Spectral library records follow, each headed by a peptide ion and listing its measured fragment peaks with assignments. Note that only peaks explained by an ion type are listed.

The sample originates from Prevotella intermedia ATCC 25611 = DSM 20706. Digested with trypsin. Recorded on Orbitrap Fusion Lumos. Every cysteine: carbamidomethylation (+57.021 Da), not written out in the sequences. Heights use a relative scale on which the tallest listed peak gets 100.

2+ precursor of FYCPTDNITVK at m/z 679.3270
120.081	34	F immonium
129.102	6	y1-H2O
130.086	5	y1-NH3
133.043	53	C(cam) immonium
136.076	42	Y immonium
147.113	13	y1
181.097	9	int(PT-H2O)
199.108	3	int(PT)
246.182	7	y2
258.091	3	int(CP)
283.144	86	a2
296.107	3	int(YC-CO)
311.139	35	b2
314.135	3	int(PTD)
324.102	6	int(YC)
347.229	13	y3
359.139	2	int(CPT)
428.178	11	int(PTDN)
443.176	4	a3
444.246	11	y8++
460.314	4	y4
471.170	16	b3
474.165	2	int(CPTD)
515.256	10	y9-H2O++
515.755	11	y9-H2O++ iso1
524.261	19	y9++
541.262	15	int(PTDNI)
574.356	12	y5
642.311	7	int(PTDNIT)
689.384	9	y6
772.420	3	y7-H2O
790.432	11	y7
869.474	6	y8-H2O
887.484	100	y8
1030.493	5	y9-NH3
1047.515	29	y9
Assignment confidence: 99%